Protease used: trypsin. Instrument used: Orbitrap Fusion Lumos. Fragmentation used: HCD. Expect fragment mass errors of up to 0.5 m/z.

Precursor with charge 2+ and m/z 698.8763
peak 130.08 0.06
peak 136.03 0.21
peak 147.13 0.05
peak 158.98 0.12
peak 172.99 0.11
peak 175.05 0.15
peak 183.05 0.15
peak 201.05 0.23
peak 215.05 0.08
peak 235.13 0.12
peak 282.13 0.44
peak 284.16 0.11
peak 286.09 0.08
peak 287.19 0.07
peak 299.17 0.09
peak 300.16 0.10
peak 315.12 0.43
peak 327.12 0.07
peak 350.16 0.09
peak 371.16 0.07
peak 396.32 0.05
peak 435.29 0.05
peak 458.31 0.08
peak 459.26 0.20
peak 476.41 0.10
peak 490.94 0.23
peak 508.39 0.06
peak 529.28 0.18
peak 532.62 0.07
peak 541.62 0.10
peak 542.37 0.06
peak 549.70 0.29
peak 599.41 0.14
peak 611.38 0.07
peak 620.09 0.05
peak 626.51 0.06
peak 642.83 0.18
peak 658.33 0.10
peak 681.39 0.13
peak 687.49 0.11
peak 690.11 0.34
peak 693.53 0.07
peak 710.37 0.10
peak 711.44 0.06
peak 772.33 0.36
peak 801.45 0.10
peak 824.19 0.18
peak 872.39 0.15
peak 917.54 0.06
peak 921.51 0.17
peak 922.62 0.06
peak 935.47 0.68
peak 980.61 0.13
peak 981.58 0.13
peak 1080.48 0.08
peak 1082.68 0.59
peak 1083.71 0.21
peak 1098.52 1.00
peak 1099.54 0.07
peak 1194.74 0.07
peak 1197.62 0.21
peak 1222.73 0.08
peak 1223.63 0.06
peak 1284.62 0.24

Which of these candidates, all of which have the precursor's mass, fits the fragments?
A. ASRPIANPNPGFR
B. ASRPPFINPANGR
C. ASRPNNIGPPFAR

ASRPIANPNPGFR, option A. Series b and y, matched ions: 15 for A, 11 for B and 8 for C.

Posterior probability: 0.99
Annotated peaks:
  158.98 b2
  175.05 y1
  315.12 b3
  459.26 y4-NH3
  476.41 y4
  508.39 b5-NH3
  620.09 y11++
  690.11 parent-H2O++
  710.37 b7
  801.45 y7
  872.39 y8
  921.51 b9
  922.62 b9 M+1
  1082.68 y10
  1083.71 y10 M+1
  1222.73 b12
  1223.63 b12 M+1